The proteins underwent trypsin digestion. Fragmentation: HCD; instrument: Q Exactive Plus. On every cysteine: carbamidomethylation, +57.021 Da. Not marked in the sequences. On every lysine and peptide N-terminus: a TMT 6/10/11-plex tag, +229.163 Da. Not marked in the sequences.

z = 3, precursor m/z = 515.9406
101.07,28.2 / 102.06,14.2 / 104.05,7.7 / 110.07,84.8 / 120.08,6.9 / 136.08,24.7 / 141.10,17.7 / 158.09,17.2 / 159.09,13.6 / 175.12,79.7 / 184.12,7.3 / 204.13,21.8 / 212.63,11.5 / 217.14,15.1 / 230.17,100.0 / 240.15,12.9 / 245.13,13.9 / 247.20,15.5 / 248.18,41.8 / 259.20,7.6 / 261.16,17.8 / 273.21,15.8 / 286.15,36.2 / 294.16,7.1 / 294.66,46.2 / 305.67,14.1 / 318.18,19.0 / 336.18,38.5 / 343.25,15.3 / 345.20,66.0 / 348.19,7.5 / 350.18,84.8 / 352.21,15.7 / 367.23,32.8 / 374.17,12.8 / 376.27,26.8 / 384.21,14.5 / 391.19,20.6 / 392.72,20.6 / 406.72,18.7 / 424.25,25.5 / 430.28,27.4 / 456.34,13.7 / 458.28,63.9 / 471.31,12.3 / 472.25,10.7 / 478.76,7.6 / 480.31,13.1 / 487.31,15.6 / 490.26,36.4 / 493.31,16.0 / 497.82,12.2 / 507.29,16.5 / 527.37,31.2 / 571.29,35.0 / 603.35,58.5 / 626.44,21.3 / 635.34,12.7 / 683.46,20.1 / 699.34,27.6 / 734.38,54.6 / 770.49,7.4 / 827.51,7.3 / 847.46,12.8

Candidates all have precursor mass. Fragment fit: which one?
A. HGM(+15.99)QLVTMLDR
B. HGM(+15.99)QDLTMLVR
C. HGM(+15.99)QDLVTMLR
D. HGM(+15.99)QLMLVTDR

Chosen: D (HGM(+15.99)QLMLVTDR). How many b and y ions does each candidate match? 12 for A, 10 for B, 10 for C and 15 for D.

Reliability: very high, 99%
Peak identities:
imm Q: 101.07
imm M: 104.05
imm H: 110.07
y1-NH3: 158.09
y1: 175.12
b1^2: 184.12
b2^2: 212.63
int(LM-CO): 217.14
tag ion: 230.17
int(LM): 245.13
b3^2: 286.15
b4^2: 350.18
b1: 367.23
y3-NH3: 374.17
y3: 391.19
b5^2: 406.72
b2: 424.25
y4-H2O: 472.25
y4: 490.26
b3-CH4SO: 507.29
b3: 571.29
y5: 603.35
b4-CH4SO: 635.34
b4: 699.34
y6: 734.38
y7: 847.46